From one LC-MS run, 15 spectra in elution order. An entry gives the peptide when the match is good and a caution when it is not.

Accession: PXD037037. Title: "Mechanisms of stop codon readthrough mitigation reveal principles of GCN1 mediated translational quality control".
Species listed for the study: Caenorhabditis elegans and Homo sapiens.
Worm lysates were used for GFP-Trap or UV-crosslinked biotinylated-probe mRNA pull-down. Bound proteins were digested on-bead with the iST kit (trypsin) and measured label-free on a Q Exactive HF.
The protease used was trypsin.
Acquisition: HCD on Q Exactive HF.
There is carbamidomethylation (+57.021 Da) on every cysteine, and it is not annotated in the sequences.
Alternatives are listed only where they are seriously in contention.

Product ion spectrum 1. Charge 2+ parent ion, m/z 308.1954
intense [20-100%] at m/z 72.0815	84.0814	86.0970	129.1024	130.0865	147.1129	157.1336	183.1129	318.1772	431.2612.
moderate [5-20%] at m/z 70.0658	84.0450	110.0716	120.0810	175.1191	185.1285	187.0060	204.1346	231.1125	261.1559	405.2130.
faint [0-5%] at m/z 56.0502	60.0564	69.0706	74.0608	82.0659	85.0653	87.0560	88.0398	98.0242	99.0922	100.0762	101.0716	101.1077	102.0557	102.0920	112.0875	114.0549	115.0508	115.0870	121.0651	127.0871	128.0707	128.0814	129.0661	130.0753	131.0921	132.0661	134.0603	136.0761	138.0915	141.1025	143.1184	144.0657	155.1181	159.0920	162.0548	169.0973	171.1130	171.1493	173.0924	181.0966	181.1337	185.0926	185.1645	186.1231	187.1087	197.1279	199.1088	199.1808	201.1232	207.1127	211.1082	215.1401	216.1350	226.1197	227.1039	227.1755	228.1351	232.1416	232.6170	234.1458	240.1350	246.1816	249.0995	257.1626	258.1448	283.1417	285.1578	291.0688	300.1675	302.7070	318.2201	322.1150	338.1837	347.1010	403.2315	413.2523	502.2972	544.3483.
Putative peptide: ALLGGGK - fairly confident, 95%
Matched intensity: 64%
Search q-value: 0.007
Order taken from the database: none
Assigned peaks: 84.0814 -> imm K-NH3; 86.0970 -> imm L/I; 87.0560 -> int. GG-CO; 101.1077 -> imm K; 115.0508 -> int. GG; 129.1024 -> y1-H2O; 130.0865 -> y1-NH3; 143.1184 -> int. LG-CO; 147.1129 -> y1; 157.1336 -> a2; 171.1130 -> int. LG; 185.1285 -> b2; 186.1231 -> y2-H2O; 187.1087 -> y2-NH3; 199.1808 -> int. LL-CO; 204.1346 -> y2; 216.1350 -> y5^2; 227.1755 -> int. LL; 228.1351 -> int. LGG; 261.1559 -> y3; 285.1578 -> int. LGGG; 300.1675 -> y4-H2O; 318.1772 -> y4; 431.2612 -> y5; 544.3483 -> y6

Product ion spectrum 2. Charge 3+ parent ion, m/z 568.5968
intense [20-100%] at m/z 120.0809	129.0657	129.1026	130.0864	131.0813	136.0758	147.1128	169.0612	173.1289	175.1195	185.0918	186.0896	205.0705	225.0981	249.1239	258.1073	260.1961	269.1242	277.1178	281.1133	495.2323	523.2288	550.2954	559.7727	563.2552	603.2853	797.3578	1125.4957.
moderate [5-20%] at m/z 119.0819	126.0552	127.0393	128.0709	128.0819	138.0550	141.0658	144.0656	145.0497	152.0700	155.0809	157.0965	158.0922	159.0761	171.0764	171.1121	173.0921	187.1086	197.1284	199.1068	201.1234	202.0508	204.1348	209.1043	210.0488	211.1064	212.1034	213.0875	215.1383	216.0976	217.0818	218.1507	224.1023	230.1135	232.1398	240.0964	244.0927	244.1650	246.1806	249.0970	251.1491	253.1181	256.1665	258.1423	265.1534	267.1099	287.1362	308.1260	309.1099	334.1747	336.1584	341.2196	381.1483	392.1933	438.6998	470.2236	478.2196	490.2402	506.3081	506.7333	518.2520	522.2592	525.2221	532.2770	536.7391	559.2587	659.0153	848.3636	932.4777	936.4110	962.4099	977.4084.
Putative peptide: no peptide assigned

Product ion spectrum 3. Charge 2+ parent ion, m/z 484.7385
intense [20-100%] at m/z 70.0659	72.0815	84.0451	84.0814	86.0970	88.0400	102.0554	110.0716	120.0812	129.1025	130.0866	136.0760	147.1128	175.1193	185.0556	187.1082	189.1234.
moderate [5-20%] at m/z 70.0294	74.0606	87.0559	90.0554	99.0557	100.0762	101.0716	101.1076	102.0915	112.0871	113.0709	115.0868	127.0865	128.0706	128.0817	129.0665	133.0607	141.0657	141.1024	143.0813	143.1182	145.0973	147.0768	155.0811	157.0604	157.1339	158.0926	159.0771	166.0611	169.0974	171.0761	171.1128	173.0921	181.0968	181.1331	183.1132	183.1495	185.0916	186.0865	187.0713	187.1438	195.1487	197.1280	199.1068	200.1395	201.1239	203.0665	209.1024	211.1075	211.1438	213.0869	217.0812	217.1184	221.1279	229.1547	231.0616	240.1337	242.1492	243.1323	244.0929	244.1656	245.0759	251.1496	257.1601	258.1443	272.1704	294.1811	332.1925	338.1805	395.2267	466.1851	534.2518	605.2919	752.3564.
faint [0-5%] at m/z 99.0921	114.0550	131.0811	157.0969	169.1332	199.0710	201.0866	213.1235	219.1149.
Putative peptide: unknown

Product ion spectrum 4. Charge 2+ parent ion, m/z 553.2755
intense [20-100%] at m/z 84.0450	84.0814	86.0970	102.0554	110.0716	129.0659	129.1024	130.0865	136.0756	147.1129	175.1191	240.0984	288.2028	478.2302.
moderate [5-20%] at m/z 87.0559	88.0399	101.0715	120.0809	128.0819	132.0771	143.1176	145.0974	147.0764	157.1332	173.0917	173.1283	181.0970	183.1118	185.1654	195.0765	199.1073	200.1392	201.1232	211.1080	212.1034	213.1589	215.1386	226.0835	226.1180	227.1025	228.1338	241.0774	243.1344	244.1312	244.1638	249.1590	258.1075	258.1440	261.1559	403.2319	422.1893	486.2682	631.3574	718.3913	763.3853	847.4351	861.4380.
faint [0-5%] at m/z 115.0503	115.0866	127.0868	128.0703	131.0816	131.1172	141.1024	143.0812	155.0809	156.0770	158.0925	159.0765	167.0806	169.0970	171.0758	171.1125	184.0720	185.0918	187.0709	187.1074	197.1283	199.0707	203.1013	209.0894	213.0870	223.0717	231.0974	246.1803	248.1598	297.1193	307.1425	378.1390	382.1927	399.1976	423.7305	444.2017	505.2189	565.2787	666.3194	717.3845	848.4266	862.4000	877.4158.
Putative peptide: no reliable match

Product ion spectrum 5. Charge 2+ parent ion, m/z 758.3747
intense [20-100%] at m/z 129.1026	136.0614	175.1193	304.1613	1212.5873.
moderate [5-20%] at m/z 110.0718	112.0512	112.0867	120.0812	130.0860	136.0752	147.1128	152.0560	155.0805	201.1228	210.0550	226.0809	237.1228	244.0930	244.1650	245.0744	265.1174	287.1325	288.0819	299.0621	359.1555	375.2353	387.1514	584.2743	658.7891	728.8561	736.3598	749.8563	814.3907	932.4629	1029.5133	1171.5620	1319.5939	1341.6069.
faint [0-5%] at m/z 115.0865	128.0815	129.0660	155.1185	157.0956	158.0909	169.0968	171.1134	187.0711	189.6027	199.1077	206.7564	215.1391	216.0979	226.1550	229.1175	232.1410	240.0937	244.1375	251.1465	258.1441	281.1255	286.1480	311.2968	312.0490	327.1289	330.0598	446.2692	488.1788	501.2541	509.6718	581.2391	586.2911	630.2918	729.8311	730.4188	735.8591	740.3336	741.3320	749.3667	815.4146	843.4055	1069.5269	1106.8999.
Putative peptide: no reliable match

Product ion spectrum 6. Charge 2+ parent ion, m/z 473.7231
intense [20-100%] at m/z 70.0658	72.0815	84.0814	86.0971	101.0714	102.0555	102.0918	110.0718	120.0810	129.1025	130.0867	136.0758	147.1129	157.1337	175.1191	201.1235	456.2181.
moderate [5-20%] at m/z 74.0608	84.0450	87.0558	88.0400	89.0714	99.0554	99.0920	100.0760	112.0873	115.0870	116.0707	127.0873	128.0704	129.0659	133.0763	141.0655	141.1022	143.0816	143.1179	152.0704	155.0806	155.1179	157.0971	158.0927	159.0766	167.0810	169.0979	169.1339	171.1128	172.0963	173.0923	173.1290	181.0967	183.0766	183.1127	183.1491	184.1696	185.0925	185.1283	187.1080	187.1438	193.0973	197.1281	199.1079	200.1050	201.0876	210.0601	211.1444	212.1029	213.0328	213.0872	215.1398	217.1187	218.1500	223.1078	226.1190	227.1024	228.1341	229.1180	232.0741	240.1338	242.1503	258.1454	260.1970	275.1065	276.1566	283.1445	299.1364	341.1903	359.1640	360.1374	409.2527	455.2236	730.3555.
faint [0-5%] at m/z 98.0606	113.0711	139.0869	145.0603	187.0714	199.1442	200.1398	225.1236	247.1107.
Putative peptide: unidentified

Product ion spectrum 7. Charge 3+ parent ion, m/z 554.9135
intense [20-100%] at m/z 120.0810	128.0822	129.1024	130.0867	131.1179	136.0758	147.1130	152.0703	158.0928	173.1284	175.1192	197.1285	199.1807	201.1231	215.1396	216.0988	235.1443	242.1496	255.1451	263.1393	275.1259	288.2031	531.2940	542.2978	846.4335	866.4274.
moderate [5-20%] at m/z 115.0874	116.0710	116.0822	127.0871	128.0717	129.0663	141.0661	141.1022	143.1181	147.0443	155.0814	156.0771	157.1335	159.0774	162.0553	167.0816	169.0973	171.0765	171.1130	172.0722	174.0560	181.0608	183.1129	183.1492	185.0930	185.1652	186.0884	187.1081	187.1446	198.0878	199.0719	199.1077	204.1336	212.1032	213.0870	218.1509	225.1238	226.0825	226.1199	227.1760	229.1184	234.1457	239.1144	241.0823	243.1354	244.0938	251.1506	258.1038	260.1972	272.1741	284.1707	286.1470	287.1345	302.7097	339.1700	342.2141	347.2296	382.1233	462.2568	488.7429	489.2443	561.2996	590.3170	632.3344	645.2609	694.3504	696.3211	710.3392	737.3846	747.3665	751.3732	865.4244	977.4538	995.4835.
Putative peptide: unknown

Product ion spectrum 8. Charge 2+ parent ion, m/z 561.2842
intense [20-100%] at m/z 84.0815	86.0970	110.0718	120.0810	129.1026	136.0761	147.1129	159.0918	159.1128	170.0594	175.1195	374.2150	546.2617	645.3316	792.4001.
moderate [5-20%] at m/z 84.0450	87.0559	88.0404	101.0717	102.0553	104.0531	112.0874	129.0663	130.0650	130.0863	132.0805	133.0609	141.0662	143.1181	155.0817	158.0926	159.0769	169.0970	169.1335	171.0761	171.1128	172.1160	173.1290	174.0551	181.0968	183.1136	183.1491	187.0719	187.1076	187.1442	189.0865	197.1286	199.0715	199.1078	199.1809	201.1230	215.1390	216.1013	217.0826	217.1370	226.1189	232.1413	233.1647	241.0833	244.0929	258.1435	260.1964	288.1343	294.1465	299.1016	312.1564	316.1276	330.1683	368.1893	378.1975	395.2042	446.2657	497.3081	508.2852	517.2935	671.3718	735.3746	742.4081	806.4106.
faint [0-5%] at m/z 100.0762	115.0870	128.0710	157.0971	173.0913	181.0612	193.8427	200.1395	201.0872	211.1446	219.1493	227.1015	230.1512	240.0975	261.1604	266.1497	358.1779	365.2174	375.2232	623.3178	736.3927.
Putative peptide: ESIFVGDAAGR - fairly confident, 95%
Matched intensity: 36%
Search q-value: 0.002
Order taken from the database: E1-S2, G6-D7
Assigned peaks: 84.0450 -> imm E-H2O; 86.0970 -> imm L/I; 88.0404 -> imm D; 102.0553 -> a1; 112.0874 -> imm R-NH3; 120.0810 -> imm F; 158.0926 -> y1-NH3; 175.1195 -> y1; 189.0865 -> a2; 199.0715 -> b2-H2O; 217.0826 -> b2; 232.1413 -> y2; 244.0929 -> int. GDA; 312.1564 -> b3-H2O; 330.1683 -> b3; 374.2150 -> y4; 546.2617 -> y6; 645.3316 -> y7; 792.4001 -> y8

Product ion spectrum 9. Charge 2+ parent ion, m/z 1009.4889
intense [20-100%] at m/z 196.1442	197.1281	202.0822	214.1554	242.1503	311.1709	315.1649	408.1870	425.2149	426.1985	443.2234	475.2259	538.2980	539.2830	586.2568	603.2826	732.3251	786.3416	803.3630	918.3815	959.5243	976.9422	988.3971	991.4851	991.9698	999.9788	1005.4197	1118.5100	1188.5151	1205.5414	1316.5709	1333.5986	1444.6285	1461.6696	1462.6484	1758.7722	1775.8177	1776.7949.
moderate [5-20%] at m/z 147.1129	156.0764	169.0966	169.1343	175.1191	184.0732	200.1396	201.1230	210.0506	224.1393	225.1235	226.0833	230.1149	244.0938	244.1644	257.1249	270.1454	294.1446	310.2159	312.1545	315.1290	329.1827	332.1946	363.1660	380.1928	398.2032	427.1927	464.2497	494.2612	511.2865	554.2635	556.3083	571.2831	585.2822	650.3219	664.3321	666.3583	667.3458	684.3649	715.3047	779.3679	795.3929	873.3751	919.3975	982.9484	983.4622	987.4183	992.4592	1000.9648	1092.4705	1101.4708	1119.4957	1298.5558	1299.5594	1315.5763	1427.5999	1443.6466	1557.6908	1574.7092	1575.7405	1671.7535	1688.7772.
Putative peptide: no peptide assigned

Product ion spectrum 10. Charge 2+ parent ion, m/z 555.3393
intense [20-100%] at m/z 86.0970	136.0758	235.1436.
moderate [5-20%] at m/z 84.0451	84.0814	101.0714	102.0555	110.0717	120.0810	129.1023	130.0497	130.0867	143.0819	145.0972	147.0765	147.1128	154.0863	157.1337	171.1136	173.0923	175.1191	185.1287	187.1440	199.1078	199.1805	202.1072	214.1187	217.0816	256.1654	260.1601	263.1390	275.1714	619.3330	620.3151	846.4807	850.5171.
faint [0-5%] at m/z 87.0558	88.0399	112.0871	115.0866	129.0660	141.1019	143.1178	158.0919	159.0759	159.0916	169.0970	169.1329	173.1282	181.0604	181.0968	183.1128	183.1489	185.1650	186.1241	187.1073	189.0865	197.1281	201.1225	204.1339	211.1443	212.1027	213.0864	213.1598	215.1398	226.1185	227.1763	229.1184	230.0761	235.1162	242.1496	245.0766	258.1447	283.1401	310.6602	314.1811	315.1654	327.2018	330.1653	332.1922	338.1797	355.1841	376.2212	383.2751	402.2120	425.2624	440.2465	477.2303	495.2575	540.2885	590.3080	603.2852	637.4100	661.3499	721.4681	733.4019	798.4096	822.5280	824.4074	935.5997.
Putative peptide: LIRPQLELQ - tentative, 40%
Assigned peaks: 84.0451 -> imm E-H2O; 86.0970 -> imm L/I; 101.0714 -> imm Q; 102.0555 -> imm E; 112.0871 -> imm R-NH3; 129.0660 -> y1-H2O; 130.0497 -> y1-NH3; 147.0765 -> y1; 199.1805 -> a2; 227.1763 -> b2; 242.1496 -> y2-H2O; 260.1601 -> y2; 383.2751 -> b3; 721.4681 -> b6; 850.5171 -> b7

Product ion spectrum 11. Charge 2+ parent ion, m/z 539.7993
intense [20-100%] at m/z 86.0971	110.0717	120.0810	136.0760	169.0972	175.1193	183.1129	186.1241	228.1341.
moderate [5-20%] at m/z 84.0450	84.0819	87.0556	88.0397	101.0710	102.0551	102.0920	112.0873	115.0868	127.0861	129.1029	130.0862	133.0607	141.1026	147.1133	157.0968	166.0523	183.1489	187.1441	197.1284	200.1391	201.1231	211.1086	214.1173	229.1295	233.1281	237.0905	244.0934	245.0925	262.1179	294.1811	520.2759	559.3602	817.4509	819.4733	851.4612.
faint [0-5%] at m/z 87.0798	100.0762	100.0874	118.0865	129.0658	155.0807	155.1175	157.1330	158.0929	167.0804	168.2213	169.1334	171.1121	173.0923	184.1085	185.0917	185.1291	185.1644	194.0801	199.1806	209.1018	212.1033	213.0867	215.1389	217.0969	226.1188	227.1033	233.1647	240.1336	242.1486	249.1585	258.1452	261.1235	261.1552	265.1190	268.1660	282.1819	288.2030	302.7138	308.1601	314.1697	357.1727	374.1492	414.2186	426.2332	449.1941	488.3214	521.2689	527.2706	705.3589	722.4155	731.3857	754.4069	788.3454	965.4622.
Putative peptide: no reliable match

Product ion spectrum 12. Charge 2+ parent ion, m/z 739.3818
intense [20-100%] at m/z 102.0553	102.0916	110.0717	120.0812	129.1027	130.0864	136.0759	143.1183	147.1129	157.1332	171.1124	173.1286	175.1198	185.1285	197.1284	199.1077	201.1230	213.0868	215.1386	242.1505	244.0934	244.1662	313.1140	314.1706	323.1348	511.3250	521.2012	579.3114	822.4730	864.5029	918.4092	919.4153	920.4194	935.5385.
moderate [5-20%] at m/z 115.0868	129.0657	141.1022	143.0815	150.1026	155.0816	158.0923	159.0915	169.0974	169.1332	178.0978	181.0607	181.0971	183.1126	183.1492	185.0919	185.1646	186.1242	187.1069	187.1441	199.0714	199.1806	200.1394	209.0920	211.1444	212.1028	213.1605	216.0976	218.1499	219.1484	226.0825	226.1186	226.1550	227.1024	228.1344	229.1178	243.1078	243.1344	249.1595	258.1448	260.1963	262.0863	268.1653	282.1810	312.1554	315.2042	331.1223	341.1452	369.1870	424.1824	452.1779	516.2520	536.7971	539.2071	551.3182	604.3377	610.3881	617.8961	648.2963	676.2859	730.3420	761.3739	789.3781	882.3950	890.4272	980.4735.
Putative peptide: EPNESVPDVPGLPK - fairly confident, 95%
Matched intensity: 31%
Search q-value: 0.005
Order taken from the database: E1-P2, E4-V6, P7-D8, P10-L12
Assigned peaks: 102.0553 -> a1; 129.1027 -> y1-H2O; 130.0864 -> y1-NH3; 147.1129 -> y1; 199.1077 -> a2; 209.0920 -> b2-H2O; 226.1550 -> y2-H2O; 227.1024 -> b2; 244.1662 -> y2; 268.1653 -> int. PGL; 312.1554 -> int. VPD; 313.1140 -> int. NES-H2O; 323.1348 -> b3-H2O; 331.1223 -> int. NES; 341.1452 -> b3; 452.1779 -> b4-H2O; 511.3250 -> y5; 539.2071 -> b5-H2O; 579.3114 -> int. PDVPGL; 610.3881 -> y6; 822.4730 -> y8

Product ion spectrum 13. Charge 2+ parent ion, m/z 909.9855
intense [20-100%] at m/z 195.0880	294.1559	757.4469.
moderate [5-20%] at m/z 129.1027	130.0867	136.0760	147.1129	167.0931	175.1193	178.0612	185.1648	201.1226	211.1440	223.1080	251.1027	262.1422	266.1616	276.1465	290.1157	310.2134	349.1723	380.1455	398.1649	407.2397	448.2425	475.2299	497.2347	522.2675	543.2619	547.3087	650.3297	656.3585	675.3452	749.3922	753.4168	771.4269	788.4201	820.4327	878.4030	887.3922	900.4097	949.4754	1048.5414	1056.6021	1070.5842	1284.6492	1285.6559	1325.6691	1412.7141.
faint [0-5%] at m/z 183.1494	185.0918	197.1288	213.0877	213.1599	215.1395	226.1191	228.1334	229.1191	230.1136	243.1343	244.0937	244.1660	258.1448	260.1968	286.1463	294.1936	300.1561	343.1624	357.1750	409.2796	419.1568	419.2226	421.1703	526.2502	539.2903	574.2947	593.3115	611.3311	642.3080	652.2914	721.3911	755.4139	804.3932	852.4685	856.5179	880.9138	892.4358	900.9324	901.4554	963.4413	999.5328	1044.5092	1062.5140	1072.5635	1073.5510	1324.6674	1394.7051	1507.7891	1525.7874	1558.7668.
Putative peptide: none found

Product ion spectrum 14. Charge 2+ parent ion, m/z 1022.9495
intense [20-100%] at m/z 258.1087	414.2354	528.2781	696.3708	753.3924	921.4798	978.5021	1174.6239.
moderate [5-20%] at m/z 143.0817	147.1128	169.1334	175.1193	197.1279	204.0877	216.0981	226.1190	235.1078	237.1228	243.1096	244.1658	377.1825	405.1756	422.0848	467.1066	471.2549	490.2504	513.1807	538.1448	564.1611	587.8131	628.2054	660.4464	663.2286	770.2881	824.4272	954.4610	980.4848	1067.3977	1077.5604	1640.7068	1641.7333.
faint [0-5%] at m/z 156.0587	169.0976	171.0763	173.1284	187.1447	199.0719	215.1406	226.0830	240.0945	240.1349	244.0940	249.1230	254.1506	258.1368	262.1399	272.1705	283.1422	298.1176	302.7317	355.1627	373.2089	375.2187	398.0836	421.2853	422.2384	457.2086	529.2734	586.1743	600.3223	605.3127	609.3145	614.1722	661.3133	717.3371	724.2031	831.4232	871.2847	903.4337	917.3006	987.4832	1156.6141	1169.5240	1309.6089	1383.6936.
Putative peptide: no reliable match

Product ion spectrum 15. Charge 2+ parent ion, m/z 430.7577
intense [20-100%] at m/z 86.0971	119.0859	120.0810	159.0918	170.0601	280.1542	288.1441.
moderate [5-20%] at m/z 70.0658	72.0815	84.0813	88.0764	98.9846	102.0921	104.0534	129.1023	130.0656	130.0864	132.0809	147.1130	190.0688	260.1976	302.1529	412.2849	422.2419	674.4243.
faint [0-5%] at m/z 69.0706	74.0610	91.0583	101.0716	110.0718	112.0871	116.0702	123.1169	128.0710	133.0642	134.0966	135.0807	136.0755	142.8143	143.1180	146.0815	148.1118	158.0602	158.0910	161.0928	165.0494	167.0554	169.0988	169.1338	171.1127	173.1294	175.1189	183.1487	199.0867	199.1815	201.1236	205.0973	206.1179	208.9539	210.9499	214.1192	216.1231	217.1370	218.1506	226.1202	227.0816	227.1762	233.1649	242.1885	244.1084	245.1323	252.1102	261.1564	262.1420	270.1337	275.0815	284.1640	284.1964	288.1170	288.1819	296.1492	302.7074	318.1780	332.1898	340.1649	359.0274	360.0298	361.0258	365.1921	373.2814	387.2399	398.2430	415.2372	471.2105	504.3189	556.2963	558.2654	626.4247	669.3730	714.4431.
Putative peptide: WGIMLLK - fairly confident, 90%
Matched intensity: 28%
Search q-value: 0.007
Order taken from the database: none
Assigned peaks: 84.0813 -> imm K-NH3; 86.0971 -> imm L/I; 104.0534 -> imm M; 129.1023 -> y1-H2O; 130.0864 -> y1-NH3; 147.1130 -> y1; 159.0918 -> imm W; 242.1885 -> y2-H2O; 244.1084 -> b2; 260.1976 -> y2; 302.1529 -> int. GIM; 373.2814 -> y3; 415.2372 -> int. GIML; 422.2419 -> p-NH3^2; 504.3189 -> y4; 674.4243 -> y6